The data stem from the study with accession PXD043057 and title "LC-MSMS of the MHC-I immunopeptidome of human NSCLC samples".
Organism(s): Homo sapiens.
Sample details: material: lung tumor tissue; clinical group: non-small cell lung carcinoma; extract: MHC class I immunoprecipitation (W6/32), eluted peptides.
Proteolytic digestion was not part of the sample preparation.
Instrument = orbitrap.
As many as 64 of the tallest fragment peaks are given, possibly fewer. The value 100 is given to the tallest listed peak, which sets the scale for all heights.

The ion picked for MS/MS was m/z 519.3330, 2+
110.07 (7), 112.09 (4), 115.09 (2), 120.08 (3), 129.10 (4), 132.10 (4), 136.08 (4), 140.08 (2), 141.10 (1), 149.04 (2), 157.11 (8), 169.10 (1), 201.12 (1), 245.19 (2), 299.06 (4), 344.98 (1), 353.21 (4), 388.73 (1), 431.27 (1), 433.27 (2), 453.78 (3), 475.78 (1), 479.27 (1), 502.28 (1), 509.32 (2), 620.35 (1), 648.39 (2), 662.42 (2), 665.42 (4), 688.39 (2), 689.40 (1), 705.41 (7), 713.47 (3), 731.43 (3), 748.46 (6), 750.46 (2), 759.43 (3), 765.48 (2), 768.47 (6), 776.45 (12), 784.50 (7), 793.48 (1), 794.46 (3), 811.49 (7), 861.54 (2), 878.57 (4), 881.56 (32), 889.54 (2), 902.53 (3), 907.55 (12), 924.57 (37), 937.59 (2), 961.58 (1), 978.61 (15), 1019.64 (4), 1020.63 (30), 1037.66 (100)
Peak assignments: [(112.09, "imm R-NH3"), (132.10, "y1+"), (245.19, "y2+"), (353.21, "b7-NH3++"), (388.73, "b8-NH3++"), (453.78, "b9++"), (509.32, "b5+"), (648.39, "b6-NH3+"), (665.42, "b6+"), (705.41, "b7-NH3+"), (713.47, "y7+"), (765.48, "a8+"), (776.45, "b8-NH3+"), (784.50, "y8+"), (793.48, "b8+"), (881.56, "y9+"), (889.54, "b9-NH3+"), (1037.66, "precursor+")]
Hits:
1) RPAALRGALL (99%)
Molecular formula: C46H84N16O11
Calculated monoisotopic mass: 1036.6505 Da
Share of listed intensity explained: 50%
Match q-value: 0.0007
Protein: Ribonuclease T2 (RNASET2, O00584)
Organism: Homo sapiens
Neutral mass: 1036.651 Da